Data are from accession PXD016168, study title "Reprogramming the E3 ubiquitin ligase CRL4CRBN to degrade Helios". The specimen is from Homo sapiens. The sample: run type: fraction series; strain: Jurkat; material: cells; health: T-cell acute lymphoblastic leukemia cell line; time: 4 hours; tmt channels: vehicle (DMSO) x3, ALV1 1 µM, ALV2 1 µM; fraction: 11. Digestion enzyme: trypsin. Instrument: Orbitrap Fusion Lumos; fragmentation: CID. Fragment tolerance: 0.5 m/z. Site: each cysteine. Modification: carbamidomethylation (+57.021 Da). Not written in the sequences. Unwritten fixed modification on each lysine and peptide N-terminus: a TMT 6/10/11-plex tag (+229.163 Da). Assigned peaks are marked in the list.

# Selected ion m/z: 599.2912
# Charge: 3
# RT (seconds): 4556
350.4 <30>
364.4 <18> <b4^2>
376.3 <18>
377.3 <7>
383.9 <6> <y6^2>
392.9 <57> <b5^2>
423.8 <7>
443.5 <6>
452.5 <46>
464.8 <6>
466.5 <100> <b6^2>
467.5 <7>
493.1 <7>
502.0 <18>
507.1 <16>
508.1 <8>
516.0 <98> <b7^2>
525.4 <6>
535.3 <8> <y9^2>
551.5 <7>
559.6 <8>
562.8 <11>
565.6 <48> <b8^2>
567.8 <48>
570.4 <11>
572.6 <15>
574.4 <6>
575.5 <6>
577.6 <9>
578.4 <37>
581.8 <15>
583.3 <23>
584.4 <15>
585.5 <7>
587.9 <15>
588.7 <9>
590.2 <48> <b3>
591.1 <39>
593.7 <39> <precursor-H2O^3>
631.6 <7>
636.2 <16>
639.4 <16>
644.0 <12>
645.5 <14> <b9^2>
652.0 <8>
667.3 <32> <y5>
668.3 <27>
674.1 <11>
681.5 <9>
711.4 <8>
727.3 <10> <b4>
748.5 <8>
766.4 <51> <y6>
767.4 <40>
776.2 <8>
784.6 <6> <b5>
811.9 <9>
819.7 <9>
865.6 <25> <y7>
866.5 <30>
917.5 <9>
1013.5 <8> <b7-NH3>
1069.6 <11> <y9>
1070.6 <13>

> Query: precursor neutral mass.
1794.852 Da. Working: subtract the proton mass 1.00728 from the m/z, then multiply by 3.

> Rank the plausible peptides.
MNDHGFVVCAFNR
Confidence in the match: very strong
Alternatives: -

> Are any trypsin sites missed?
Zero missed sites.